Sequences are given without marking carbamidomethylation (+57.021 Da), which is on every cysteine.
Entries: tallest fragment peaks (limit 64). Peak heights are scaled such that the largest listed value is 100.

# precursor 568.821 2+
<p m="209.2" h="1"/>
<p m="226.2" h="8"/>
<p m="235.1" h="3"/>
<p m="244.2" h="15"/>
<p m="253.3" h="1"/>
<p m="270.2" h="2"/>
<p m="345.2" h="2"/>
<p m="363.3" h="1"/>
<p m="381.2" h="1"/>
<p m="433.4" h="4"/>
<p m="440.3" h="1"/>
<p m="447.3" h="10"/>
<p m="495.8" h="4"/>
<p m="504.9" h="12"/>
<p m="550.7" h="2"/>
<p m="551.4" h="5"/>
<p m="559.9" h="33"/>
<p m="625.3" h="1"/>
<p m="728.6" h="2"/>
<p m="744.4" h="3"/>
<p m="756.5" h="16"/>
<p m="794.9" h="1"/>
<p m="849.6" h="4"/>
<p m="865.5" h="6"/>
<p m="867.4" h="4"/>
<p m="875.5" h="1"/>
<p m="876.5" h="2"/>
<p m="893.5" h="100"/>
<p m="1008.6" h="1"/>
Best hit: IRGINAMHPK (very high)
Mods: none | Share of listed intensity explained: 82% | Bonds covered: 6 of 9 | Order taken from the database: I1-R2, G3-I4, N5-A6
Annotation: 244.2 = y2 | 381.2 = y3 | 867.4 = y8 | 270.2 = b2 | 440.3 = b4 | 625.3 = b6 | 756.5 = b7 | 893.5 = b8 | 447.3 = b8^2 | 495.8 = b9^2 | 226.2 = y2-H2O | 876.5 = b8-NH3 | 865.5 = a8 | 559.9 = prec-H2O^2

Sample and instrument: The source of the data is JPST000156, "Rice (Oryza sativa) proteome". Species: Oryza sativa. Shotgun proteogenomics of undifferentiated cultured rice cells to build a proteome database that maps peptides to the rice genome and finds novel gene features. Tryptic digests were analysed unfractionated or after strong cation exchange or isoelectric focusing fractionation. Experimental condition: material: undifferentiated cultured cells; extract: tryptic digest. Proteins were proteolysed with trypsin. Which instrument? LTQ Orbitrap. MS2 resolution: low (0.5 m/z tolerance).